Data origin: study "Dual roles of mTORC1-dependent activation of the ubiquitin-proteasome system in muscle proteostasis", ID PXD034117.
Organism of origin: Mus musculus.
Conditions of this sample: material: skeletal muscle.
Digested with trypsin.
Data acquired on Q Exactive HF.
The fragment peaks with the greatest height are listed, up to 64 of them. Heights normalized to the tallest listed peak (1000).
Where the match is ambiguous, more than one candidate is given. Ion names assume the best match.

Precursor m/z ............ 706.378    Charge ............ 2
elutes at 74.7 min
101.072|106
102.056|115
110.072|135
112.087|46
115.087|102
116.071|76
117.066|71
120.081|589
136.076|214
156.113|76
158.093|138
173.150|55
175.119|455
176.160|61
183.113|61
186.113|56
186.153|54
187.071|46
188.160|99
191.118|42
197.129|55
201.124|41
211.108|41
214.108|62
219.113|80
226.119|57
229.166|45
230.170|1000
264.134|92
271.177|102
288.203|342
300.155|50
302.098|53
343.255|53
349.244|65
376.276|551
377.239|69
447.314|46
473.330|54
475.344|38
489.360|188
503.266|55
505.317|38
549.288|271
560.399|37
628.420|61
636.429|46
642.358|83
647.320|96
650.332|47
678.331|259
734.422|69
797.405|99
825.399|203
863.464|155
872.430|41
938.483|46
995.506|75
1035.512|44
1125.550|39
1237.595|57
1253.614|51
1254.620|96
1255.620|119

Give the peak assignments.
- cleaved tag, 230.170
- imm. F, 120.081
- y1, 175.119
- y2, 288.203
- b3, 549.288
- b4, 678.331
- b5, 825.399
- y7, 863.464
- y1-NH3, 158.093
- imm. E, 102.056
- y2-NH3, 271.177
- a5, 797.405
- b7, 995.506
- b1, 377.239
- y6, 734.422
- a1, 349.244
- internal GDE, 302.098
- internal LGE, 300.155
- a4, 650.332
- imm. R-NH3, 112.087
- b6, 938.483
- y9, 1035.512

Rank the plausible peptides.
(tmt)-FGDEFLGELR
Match probability: 99%
Other candidates: n/a

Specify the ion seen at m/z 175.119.
m/z 175.119, ion y1, the last residue (R), charge 1+.